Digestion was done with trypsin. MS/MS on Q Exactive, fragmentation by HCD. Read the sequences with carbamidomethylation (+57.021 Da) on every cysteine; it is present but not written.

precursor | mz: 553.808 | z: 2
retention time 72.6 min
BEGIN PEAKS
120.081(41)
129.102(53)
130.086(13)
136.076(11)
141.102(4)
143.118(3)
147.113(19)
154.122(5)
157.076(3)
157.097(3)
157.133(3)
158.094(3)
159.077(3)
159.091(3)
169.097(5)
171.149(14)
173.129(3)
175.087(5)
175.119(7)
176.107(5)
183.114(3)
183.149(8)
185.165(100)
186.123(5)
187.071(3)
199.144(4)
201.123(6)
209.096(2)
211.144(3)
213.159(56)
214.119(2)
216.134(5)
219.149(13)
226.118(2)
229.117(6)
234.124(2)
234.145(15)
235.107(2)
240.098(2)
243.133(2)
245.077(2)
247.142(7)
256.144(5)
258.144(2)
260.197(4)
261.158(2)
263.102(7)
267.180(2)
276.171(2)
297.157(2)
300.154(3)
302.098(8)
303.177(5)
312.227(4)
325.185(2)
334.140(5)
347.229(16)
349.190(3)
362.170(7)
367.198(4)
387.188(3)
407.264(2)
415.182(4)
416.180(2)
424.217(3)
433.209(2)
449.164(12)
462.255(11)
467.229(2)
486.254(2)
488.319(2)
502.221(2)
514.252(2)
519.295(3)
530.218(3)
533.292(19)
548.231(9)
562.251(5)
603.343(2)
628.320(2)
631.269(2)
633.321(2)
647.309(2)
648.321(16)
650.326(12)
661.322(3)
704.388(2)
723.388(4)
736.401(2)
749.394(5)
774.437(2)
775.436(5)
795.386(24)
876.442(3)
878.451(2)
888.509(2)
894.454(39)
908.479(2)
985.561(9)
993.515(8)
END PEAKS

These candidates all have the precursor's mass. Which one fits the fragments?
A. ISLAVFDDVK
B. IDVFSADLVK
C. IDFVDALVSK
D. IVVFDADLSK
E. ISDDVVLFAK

Candidate D: IVVFDADLSK. The number of matched b and y ions is 3 for A, 4 for B, 5 for C, 11 for D and 3 for E.

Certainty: secure
Fragment assignments: y1 (147.11) | y2 (234.15) | y3 (347.23) | y4 (462.26) | y5 (533.29) | y6 (648.32) | y7 (795.39) | y8 (894.45) | y9 (993.52) | b2 (213.16) | b3 (312.23) | y1-H2O (129.10) | y1-NH3 (130.09) | y2-H2O (216.13) | y5-H2O^2 (258.14) | y8-H2O (876.44) | a2 (185.17) | internal DA-CO (159.08) | internal VV-CO (171.15) | internal LS-CO (173.13) | internal LS-H2O (183.11) | internal DA (187.07) | internal VV (199.14) | internal LS (201.12) | internal VF-CO (219.15) | internal DL (229.12) | internal FD-CO (235.11) | internal VF (247.14) | internal FD (263.10) | internal ADL (300.15) | internal DAD (302.10) | internal FDA (334.14) | internal VFD (362.17) | internal ADLS (387.19) | internal DADL (415.18) | internal VFDA (433.21) | internal FDAD (449.16) | imm. F (120.08)